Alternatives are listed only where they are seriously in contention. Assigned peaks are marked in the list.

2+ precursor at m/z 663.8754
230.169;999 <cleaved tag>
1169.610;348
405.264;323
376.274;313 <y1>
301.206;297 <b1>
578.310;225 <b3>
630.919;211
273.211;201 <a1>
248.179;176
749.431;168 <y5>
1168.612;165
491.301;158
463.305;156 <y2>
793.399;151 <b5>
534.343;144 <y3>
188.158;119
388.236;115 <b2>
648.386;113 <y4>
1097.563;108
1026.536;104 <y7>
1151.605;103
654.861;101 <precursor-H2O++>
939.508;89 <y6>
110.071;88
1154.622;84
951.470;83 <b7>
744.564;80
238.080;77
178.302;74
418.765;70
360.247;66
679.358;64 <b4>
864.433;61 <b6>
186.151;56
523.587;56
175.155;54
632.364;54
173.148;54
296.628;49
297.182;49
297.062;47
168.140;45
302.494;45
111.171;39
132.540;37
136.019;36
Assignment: [TMT6plex]-ASW[Trp->Kynurenin]TNASK[TMT6plex] 0.90
Chemical formula: C52[13C]8H97N13[15N]2O18 | Calculated mass: 1325.7345 Da | Explained intensity: 54% | Bond coverage: 7 of 7

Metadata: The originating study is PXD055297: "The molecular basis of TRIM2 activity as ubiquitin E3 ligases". Species listed for the study: Homo sapiens and Mus musculus. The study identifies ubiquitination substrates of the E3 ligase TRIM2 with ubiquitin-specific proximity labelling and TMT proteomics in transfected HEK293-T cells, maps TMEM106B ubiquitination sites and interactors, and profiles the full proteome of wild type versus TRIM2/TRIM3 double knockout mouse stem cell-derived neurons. Experimental condition: method: TMT isobaric labelling, high pH reversed-phase fractionation, nanoLC-MS/MS DDA; fraction: fraction 3. The proteins had been digested by trypsin. Tandem mass spectra were obtained by HCD.